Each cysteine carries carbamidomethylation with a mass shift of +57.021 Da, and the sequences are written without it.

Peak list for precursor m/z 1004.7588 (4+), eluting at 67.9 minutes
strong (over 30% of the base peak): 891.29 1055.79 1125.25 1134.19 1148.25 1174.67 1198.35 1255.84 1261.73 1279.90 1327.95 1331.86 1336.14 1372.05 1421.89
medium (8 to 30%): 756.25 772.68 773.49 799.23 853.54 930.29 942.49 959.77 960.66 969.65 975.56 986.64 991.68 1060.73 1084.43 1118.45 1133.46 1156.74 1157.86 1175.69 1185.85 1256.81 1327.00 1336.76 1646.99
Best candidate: VIGVGGGGNNAVN[Deamidated]R[Deamidated]MIENEVQGVEYIAVNTDAQALNLSK, probability 0.15; alternatively VIGVGGGGNN[Deamidated]AVNR[Deamidated]MIENEVQGVEYIAVNTDAQALNLSK, probability 0.15; alternatively VIGVGGGGN[Deamidated]NAVNR[Deamidated]MIENEVQGVEYIAVNTDAQALNLSK, probability 0.15; alternatively VIGVGGGGNNAVNR[Deamidated]MIEN[Deamidated]EVQGVEYIAVNTDAQALNLSK, probability 0.10
Too few site-determining ions to place the modification firmly.
Measured neutral mass: 4015.006 Da
Matched peaks for the leading candidate: 773.49: y7 | 942.49: b19 2+ or y9-NH3 | 959.77: y9 | 960.66: y9 isotope | 969.65: y26 3+ | 1060.73: y10 | 1125.25: b23-H2O 2+ | 1134.19: b23 2+ | 1156.74: y11-H2O | 1174.67: y11 | 1175.69: y11 isotope | 1336.76: b26 2+ | 1372.05: b27 2+ | 1421.89: b28 2+

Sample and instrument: This sample is of Bacillus subtilis subsp. subtilis str. 168 origin. The sample: strain: 168 trp+; material: cells (intracellular proteins); extract: Lys-C digest; method: LTQ Orbitrap Elite, CID. Fragmentation mode: CID. Fragments were measured at unit resolution, so match them within 0.5 m/z.